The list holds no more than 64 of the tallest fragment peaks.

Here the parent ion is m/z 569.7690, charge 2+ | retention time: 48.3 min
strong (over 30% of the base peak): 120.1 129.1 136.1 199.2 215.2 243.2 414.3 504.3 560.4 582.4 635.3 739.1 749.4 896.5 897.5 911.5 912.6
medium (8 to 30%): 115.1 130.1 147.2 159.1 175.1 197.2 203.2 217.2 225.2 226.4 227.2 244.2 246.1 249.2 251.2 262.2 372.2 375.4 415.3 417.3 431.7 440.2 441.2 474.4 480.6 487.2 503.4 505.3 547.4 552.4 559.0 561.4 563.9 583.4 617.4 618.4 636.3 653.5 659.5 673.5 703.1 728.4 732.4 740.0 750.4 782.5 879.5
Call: EIFNMSNQR
Confidence: 0.99
Calculated monoisotopic mass: 1137.5237 Da
Error: -0.2 ppm
Matched intensity: 48%
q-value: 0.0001
Order not fixed by the main ion series: E1-I2, N7-Q8
Ions assigned: 175.1 [y1 +R], 417.3 [y3 +NQ], 504.3 [y4 +S], 635.3 [y5 +M], 749.4 [y6 +N], 375.4 [y6^2], 896.5 [y7 +F], 243.2 [b2 +EI], 732.4 [y6-NH3], 225.2 [b2-H2O], 372.2 [b3-H2O], 215.2 [a2], 487.2 [b4-NH3 or y4-NH3], 617.4 [b5-H2O or y5-H2O], 618.4 [b5-NH3 or y5-NH3], 560.4 [p-H2O^2], 120.1 [F immonium], 636.3 [y5 13C], 750.4 [y6 13C], 897.5 [y7 13C]

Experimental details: Digest: trypsin. Recorded with HCD fragmentation (instrument: Orbitrap Fusion). The fragment scans are low resolution (about ±0.5 m/z).